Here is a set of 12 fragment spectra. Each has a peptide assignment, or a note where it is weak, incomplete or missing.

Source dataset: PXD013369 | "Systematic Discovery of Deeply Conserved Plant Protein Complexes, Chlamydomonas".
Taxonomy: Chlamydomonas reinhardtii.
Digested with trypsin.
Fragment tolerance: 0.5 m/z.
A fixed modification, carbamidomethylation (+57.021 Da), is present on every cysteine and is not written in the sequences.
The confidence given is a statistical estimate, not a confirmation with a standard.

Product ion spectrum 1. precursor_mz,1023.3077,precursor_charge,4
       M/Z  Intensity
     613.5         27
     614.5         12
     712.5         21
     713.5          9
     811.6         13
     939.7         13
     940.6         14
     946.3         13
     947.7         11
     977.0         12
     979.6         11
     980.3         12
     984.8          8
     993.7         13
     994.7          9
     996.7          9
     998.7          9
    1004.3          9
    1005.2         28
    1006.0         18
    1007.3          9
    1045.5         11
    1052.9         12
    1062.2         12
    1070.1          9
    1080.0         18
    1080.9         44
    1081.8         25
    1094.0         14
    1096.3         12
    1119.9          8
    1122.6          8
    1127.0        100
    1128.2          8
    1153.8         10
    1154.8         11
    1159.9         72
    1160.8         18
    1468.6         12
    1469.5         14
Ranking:
1. VPCKQDILATAGLAVAMAQAQVQERADVTLQVVPVLER isolated at M+2 | fairly high, 85%
Calculated monoisotopic mass: 4087.1922 Da
From protein: Uncharacterized protein (CHLRE_17g712300v5, A0A2K3CPR2)
Marked peaks:
ion	m/z
y5	613.5
y6	712.5
y7	811.6
y8	939.7
y10	1153.8
b28 2+	1468.6
b28 3+	979.6
b20-H2O 2+	996.7
y5 M+1	614.5
y6 M+1	713.5

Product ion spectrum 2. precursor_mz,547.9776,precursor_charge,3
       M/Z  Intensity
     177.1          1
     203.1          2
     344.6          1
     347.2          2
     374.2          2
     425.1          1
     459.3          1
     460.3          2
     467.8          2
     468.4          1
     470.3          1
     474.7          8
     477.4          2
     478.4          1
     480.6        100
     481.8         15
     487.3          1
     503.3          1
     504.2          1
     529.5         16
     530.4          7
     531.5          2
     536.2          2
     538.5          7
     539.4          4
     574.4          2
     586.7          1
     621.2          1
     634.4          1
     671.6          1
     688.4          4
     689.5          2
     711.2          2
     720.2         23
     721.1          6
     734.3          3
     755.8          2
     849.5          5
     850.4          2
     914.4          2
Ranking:
1. MAPGIKELINSLQAR isolated at M+1 | high, 99%
Calculated monoisotopic mass: 1639.9080 Da
From protein: Glycerol-3-phosphate dehydrogenase [NAD(+)] (CHLRE_10g421700v5, A0A2K3D977)
Marked peaks:
ion	m/z
y6	688.4
y13 2+	720.2
y13 3+	480.6
b14 2+	734.3
y13-H2O 3+ or y13-NH3 3+	474.7
y6 M+1	689.5

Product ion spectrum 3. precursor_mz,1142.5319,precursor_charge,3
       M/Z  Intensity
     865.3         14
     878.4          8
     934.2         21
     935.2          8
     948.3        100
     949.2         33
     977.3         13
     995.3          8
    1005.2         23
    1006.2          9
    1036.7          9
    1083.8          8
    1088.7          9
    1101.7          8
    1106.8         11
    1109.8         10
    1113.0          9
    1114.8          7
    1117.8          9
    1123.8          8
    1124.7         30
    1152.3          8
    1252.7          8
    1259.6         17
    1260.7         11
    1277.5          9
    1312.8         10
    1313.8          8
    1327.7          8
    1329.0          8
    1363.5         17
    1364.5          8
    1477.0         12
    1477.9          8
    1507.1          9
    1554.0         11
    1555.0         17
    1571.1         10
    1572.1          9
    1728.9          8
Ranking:
1. AGGVGMNLTAASAVHLMDPWWNPAVEEQAMDR isolated at M+1 | very low, 25%
2. AGGVGMN(+0.98)LTAASAVHLMDPWWNPAVEEQAMDR | very low, 25%
3. AGGVGMNLTAASAVHLMDPWWN(+0.98)PAVEEQAMDR | very low, 15%
Marked peaks (top candidate):
ion	m/z
y7	878.4
y8	977.3
y11	1259.6
y14	1728.9
y18 2+	1113.0
y22 2+	1277.5
y23 2+	1312.8
y24 2+	1363.5
y26 2+	1477.0
y28 2+	1571.1
b13	1101.7
b21 2+	1083.8
y11 M+1	1260.7

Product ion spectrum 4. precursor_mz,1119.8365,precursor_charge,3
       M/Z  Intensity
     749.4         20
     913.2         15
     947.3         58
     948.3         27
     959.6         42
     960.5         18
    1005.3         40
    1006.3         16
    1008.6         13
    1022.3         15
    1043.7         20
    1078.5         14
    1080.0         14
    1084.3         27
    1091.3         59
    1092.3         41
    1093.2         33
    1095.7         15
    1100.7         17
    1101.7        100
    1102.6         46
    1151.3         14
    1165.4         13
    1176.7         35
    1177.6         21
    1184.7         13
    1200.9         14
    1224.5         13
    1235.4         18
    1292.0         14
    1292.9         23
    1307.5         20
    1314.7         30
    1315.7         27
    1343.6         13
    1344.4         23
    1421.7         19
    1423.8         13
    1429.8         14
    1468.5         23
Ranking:
1. VGQLLSQECEAVDFMDINMGCPIDLVCDK isolated at M+1 | fairly high, 85%
Calculated monoisotopic mass: 3355.4903 Da
From protein: tRNA-dihydrouridine(47) synthase [NAD(P)(+)] (CHLRE_04g229948v5, A0A2K3DUZ8)
Marked peaks:
ion	m/z
y6	749.4
y8	959.6
y10	1176.7
y12	1421.7
y17 2+	1022.3
y24 2+	1423.8
b12	1314.7
b13	1429.8
b19 2+	1091.3
b26 2+	1468.5
y8 M+1	960.5
y10 M+1	1177.6
b12 M+1	1315.7

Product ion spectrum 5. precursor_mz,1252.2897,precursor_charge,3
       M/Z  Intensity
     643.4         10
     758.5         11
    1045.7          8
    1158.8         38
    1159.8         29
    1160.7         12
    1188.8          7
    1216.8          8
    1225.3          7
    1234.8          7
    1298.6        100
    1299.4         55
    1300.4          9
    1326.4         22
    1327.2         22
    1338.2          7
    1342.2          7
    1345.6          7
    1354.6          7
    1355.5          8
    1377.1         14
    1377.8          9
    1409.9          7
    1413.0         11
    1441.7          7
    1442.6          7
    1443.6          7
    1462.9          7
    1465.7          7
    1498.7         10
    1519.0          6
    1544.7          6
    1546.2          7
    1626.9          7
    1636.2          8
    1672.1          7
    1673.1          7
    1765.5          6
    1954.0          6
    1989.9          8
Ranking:
1. GYLALAELVDLPPEAAAAAEGGADTQAGSDVADPVAASAK isolated at M+2 | low, 60%
Marked peaks:
ion	m/z
y7	643.4
y8	758.5
y29 2+	1298.6
y30 2+	1354.6
b10	1045.7
b11	1158.8
b31 2+	1462.9
b32 2+	1498.7
y30-H2O 2+	1345.6
b11 M+1	1159.8

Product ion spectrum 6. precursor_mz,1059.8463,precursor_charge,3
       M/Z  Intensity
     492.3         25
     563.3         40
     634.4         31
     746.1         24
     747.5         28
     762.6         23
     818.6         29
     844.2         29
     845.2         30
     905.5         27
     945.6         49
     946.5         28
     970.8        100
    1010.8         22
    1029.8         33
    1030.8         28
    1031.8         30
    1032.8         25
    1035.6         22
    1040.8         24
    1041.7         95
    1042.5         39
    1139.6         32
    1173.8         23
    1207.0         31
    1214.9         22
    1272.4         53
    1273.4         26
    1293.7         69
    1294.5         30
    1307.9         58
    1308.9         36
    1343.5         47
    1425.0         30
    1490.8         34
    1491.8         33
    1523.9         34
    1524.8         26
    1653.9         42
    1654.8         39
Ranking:
1. EPNGMGVFLPWYVYPDTAAYSALAAYGPR isolated at M+1 | fairly high, 85%
Calculated monoisotopic mass: 3175.5113 Da
From protein: Glycoside-hydrolase family GH114 TIM-barrel domain-containing protein (CHLRE_06g307650v5, A0A2K3DRG0)
Marked peaks:
ion	m/z
y4	492.3
y5	563.3
y6	634.4
y7	747.5
y9	905.5
y11	1139.6
y15	1523.9
y15 2+	762.6
y16 2+	844.2
b9	945.6
b13	1490.8
b13 2+	746.1
b14	1653.9
b23 2+	1272.4
b24 2+	1307.9
b25 2+	1343.5
b26 2+	1425.0
b18-H2O 2+	1010.8
b22-H2O 2+	1207.0
y8 or b14-H2O 2+	818.6
b9 M+1	946.5
b13 M+1	1491.8
y15 M+1	1524.8
b14 M+1	1654.8

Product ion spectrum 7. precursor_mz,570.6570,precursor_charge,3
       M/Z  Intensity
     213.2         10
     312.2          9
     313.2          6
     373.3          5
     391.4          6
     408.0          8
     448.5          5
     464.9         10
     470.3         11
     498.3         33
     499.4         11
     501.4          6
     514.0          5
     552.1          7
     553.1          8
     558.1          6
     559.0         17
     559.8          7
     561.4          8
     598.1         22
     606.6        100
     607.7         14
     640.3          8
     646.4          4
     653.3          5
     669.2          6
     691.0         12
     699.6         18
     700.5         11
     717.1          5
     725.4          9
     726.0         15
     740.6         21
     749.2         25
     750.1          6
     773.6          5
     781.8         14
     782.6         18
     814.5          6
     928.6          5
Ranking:
1. VLVWPWNNQAQLLK isolated at M+1 | high, 99%
Calculated monoisotopic mass: 1707.9461 Da
From protein: Peptidase M11 gametolysin domain-containing protein (CHLRE_03g144564v5, A8J363)
Marked peaks:
ion	m/z
y3	373.3
y4	501.4
y6	700.5
y7	814.5
y7 2+	408.0
y8	928.6
y8 2+	464.9
y9 2+	558.1
y10 2+	606.6
y11 2+	699.6
y12 2+	749.2
b2	213.2
b3	312.2
b4	498.3
b7 2+	448.5
b12 2+	725.4
b13 2+	781.8
a4	470.3
b4 M+1	499.4

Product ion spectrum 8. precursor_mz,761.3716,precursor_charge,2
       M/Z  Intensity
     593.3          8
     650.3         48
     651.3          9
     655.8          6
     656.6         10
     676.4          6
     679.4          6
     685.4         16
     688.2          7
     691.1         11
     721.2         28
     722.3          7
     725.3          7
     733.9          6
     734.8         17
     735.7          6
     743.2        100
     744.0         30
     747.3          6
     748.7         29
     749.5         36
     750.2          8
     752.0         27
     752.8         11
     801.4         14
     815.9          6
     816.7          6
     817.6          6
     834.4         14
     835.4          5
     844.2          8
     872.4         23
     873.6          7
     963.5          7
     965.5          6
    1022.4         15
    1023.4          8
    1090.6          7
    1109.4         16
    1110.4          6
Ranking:
1. VAELSGMLAGW(+31.99)EAR | fairly high, 85%
Calculated monoisotopic mass: 1520.7293 Da
From protein: Uncharacterized protein (CHLRE_06g255100v5, A0A2K3DMB8)
Marked peaks:
ion	m/z
y4	593.3
y5	650.3
y6	721.2
y7	834.4
y8	965.5
y9	1022.4
y10	1109.4
y12 2+	676.4
b7	688.2
b8	801.4
b9	872.4
y5 M+1	651.3
y6 M+1	722.3
y7 M+1	835.4
b9 M+1	873.6
y9 M+1	1023.4
y10 M+1	1110.4

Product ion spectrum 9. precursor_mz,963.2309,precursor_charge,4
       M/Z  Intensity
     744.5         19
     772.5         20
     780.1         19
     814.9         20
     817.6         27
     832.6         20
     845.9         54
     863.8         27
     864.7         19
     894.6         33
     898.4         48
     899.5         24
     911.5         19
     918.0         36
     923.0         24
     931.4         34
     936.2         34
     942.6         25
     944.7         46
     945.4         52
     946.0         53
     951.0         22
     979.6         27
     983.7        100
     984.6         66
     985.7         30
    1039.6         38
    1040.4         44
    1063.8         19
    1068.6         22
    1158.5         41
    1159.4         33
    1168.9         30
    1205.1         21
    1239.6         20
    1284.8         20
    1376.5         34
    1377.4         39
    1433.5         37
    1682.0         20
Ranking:
1. GECGWTGLVMRPVAPEAAGPQDGASAGGALPELEVAVAR isolated at M+3 | low, 60%
Marked peaks:
ion	m/z
y9	983.7
b23 2+	1168.9
b29 2+	1376.5
y9 M+1	984.6

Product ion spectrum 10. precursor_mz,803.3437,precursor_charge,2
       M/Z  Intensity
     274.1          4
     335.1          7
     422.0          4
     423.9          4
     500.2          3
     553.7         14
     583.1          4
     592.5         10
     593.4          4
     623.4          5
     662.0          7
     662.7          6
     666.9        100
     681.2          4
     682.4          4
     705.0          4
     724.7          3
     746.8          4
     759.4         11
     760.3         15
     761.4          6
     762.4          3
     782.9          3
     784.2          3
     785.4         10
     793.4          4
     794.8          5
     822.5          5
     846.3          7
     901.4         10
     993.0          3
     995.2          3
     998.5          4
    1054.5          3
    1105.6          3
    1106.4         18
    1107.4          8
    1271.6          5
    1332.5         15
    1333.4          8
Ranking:
1. LCPEPYGPNQN(+0.98)CR | medium, 65%
2. LCPEPYGPN(+0.98)QNCR | very low, 15%
3. LCPEPYGPNQ(+0.98)NCR | very low, 5%
From protein: Uncharacterized protein (CHLRE_07g321400v5, A0A2K3DJ22)
Marked peaks (top candidate):
ion	m/z
y2	335.1
y7	846.3
y7 2+	423.9
y9	1106.4
y9 2+	553.7
y11	1332.5
y11 2+	666.9
y12 2+	746.8
b2	274.1
b4	500.2
b6	760.3
b11	1271.6
b6 M+1	761.4
y9 M+1	1107.4
y11 M+1	1333.4

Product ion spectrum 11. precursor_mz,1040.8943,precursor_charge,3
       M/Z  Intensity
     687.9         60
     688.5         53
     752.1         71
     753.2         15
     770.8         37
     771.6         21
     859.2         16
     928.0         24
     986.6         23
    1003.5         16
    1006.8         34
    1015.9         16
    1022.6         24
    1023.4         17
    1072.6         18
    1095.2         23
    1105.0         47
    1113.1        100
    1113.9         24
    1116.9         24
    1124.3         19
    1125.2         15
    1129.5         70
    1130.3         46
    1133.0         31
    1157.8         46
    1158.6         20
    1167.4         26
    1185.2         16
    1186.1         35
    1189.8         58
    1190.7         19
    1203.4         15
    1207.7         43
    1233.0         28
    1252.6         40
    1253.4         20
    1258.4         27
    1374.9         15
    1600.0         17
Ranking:
1. GFVEALGLTAEDSLTIKPPSAVTVVGSYAAR isolated at M+1 | low, 60%
Marked peaks:
ion	m/z
y10	1022.6
y14	1374.9
y14 2+	687.9
y15 2+	752.1
y17 2+	859.2
y22 2+	1116.9
y23 2+	1167.4
y25 2+	1252.6
b12	1203.4
y10 M+1	1023.4

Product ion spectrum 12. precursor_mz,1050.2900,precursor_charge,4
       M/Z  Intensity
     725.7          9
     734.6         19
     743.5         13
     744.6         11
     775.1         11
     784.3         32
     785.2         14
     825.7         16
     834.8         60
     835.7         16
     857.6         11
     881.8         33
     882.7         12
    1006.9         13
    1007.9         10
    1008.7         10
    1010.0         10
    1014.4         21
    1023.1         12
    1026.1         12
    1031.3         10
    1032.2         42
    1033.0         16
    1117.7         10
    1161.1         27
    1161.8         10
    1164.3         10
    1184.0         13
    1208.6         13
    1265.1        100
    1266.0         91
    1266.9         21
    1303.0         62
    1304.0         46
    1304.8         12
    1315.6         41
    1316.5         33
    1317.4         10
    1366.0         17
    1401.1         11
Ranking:
1. RGGPLSLTSPDMLAAVTPPVQGVQLSVMQFMENPDAATLR isolated at M+3 | low, 50%
Marked peaks:
ion	m/z
y7	743.5
y8	857.6
y10	1117.7
y23 2+	1265.1
y24 2+	1315.6
b15 2+	734.6
b16 2+	784.3
b17 2+	834.8